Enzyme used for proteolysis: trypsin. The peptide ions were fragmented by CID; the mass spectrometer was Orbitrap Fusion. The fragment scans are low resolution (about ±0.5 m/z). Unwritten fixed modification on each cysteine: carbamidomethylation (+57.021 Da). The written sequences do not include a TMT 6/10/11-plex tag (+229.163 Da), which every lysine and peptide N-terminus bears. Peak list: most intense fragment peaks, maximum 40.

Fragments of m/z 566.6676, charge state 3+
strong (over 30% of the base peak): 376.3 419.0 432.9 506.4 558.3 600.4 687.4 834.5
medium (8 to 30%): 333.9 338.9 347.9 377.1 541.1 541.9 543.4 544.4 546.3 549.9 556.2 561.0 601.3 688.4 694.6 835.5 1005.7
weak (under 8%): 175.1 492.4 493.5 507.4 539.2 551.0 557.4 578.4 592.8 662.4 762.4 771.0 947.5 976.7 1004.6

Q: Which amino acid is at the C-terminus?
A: Arginine, i.e. R.

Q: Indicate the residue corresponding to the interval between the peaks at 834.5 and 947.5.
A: Gap 113.0: leucine or isoleucine (L/I), residue mass 113.1.

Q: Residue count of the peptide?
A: It contains 14 residues.

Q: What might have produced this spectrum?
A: ILTHGIFSGPAISR [0.99]

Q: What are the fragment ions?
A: y1 at 175.1, y5 at 543.4, y6 at 600.4, y7 at 687.4, y8 at 834.5, y9 at 947.5, y10 at 1004.6, b4 at 694.6, b4++ at 347.9, b5++ at 376.3, b6++ at 432.9, b7++ at 506.4, b8++ at 549.9, b9++ at 578.4, b11++ at 662.4, b13++ at 762.4, b4-H2O++ at 338.9, b8-H2O++ at 541.1, prec-H2O+++ at 561.0, y5 isotope at 544.4, y6 isotope at 601.3, y7 isotope at 688.4, y8 isotope at 835.5

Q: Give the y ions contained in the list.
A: y1, y5, y6, y7, y8, y9 and y10.

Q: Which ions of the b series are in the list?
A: b4, b5, b6, b7, b8, b9, b11 and b13.